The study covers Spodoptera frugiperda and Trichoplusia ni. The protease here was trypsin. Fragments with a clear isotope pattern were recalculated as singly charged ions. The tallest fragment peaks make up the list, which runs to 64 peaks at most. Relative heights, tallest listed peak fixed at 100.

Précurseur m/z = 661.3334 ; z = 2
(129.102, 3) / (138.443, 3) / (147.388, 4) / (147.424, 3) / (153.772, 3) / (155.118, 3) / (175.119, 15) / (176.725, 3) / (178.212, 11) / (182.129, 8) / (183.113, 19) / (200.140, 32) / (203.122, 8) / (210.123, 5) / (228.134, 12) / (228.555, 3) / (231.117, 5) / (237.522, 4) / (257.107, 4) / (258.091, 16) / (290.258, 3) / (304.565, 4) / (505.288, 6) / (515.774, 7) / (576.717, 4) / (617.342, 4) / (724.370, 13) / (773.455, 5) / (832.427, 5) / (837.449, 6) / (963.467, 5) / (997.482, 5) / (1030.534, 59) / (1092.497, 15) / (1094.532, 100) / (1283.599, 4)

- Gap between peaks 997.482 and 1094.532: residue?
  A gap of 97.050 fits proline (P), residue mass 97.053.

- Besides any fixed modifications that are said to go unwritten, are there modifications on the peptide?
  Affirmative: carbamidomethylation on C4 and oxidation on M8.

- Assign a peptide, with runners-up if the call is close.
  1) QVPC[Carbamidomethyl]ITSM[Oxidation]LTR - 0.99

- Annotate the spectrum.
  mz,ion
175.119,y1
200.140,a2
210.123,b2-H2O
228.134,b2
258.091,internal PC[Carbamidomethyl]
724.370,y6
773.455,y7-CH4SO
837.449,y7
997.482,y8
1030.534,y9-CH4SO
1094.532,y9

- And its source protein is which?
  Caspase-1 (P89116, Spodoptera frugiperda), residues 279 to 289 (not unique: other genes encoding it, 3).

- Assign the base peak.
  Peak m/z 1094.532 -> y9: the last 9 residues (PCITSMLTR), charge 1+.

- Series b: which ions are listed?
  b2.